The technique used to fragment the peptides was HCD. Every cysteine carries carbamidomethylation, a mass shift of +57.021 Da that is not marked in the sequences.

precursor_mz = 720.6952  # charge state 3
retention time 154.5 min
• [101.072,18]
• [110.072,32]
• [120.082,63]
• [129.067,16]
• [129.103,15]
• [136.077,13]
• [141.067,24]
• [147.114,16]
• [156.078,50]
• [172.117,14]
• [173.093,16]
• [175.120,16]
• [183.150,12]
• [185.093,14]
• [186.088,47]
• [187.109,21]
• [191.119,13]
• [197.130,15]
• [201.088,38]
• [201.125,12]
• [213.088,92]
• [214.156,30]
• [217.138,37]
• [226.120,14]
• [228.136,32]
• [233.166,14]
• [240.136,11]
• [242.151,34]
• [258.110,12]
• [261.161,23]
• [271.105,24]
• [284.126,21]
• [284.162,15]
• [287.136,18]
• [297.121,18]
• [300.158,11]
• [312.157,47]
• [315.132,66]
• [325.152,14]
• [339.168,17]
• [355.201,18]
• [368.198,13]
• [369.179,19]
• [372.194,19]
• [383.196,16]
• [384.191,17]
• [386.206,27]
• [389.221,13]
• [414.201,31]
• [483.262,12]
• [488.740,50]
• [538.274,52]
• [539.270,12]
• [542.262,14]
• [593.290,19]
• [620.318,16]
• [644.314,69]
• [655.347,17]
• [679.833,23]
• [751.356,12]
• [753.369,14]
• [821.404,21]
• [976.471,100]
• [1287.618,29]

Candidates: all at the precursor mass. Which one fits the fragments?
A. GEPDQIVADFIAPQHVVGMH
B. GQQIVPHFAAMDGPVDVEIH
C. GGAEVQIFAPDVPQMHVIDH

GGAEVQIFAPDVPQMHVIDH, listed as C. The counts of b and y ions that match are 2 for A, 2 for B and 18 for C.

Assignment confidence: 99%
Peak annotations:
- Imm-Q, 101.072
- Imm-H, 110.072
- Imm-F, 120.082
- int. GA, 129.067
- y1, 156.078
- int. AE-CO, 173.093
- int. PD-CO, 185.093
- b3, 186.088
- int. VP, 197.130
- int. AE, 201.088
- int. PD, 213.088
- int. QI-CO, 214.156
- int. PQ, 226.120
- int. VQ, 228.136
- int. IF-CO, 233.166
- int. QI, 242.151
- int. GAE, 258.110
- int. IF, 261.161
- y2, 271.105
- int. APD, 284.126
- a4, 287.136
- b4-H2O, 297.121
- int. AEV, 300.158
- int. PDV, 312.157
- b4, 315.132
- int. APDV, 383.196
- y3, 384.191
- a5, 386.206
- int. QIF, 389.221
- b5, 414.201
- y4, 483.262
- y8++, 488.740
- y9++, 538.274
- b6, 542.262
- int. PQMHV, 593.290
- y5, 620.318
- y11++, 644.314
- b7, 655.347
- y12++, 679.833
- y6, 751.356
- y13++, 753.369
- y8, 976.471
- y11, 1287.618